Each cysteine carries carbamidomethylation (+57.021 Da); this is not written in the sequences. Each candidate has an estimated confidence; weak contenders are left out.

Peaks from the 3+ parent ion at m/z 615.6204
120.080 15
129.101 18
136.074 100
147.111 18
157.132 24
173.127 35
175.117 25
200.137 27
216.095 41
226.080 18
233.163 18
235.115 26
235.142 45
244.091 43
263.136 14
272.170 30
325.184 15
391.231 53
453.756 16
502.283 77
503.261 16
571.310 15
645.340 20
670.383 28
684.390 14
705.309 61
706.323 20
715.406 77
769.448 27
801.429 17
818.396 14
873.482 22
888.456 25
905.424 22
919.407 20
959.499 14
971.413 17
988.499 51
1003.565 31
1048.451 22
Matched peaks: 175.117: y1+, 645.340: y5+, 801.429: y7+, 888.456: y8+, 959.499: y9+, 263.136: b2+, 235.142: a2+, 216.095: internal ASG, 136.074: Y immonium
Putative peptide: VYYEDTDASGVVYHAR (90%)
Calculated mass: 1843.8377 Da | Matched intensity: 25% | Backbone bonds with an ion: 6 of 15 | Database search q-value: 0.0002 | Precursor neutral mass: 1843.839 Da | Residues whose order the peaks leave open: V1-Y2, Y3-D7, G10-V11, V12-A15

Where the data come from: Proteolysis was carried out with trypsin. MS instrument: Orbitrap Exploris 480 | fragmentation: HCD.